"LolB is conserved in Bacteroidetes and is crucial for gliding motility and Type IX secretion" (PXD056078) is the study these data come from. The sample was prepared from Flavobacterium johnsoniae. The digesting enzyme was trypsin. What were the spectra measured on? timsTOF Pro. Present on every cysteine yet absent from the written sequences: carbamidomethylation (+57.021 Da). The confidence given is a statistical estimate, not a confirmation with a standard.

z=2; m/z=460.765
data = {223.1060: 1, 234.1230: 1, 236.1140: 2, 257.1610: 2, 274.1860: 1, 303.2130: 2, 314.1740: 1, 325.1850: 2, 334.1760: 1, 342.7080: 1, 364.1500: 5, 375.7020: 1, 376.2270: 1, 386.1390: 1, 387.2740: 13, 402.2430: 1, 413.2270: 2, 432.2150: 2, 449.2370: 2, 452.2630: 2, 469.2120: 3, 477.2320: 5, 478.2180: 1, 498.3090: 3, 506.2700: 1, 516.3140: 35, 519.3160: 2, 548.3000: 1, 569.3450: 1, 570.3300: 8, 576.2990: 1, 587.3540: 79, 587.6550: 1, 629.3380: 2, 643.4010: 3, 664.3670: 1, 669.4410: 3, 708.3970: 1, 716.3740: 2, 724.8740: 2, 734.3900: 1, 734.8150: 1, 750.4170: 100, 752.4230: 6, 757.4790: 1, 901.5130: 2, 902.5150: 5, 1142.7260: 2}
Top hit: GLYAELVR
Probability: 0.99
Elemental formula: C42H69N11O12 | Bond coverage: 5 of 7 | Neutral mass: 919.515 Da | Residues whose order the peaks leave open: G1-L2, V7-R8
Peaks accounted for:
274.19 → y2
387.27 → y3
516.31 → y4
587.35 → y5
750.42 → y6
334.18 → b3
257.16 → y2-NH3
498.31 → y4-H2O
569.35 → y5-H2O
570.33 → y5-NH3
629.34 → b6-H2O
314.17 → int AEL
364.15 → int YAE
477.23 → int LYAE